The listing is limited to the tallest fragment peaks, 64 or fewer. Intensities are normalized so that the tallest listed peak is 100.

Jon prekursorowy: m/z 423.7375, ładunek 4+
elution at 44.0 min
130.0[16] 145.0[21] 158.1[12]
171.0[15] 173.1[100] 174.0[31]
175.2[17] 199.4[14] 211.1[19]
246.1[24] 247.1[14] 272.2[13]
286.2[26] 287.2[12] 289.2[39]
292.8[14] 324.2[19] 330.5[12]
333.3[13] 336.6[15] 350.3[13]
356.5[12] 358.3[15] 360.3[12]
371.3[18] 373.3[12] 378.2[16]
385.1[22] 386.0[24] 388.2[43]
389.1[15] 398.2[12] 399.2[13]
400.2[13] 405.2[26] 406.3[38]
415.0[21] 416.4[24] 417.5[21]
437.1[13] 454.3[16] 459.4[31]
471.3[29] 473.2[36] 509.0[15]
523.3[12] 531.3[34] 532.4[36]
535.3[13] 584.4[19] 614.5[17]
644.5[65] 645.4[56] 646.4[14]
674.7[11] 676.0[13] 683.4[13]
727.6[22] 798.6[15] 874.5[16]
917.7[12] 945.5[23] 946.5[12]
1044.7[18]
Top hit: AKREEIFAVIM[Oxidation]VGGR (0.99)
PTMs: oxidation on M11
Elemental formula: C74H126N22O21S
Error: +1.2 ppm
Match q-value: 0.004
Neutral mass: 1690.921 Da
Order not shown by the fragments: A1-E5, G13-R15
Peak assignments: 158.1 y1-NH3+; 289.2 y3+; 388.2 y4+; 389.1 y4+ isotope; 473.2 b8++; 535.3 y5+; 614.5 b5+; 727.6 b6+; 874.5 b7+; 945.5 b8+; 946.5 b8+ isotope; 1044.7 b9+

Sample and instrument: The sample was obtained from Arabidopsis thaliana. Cleaved with trypsin. Instrument = Orbitrap Fusion. MS2 resolution: low (0.5 m/z tolerance).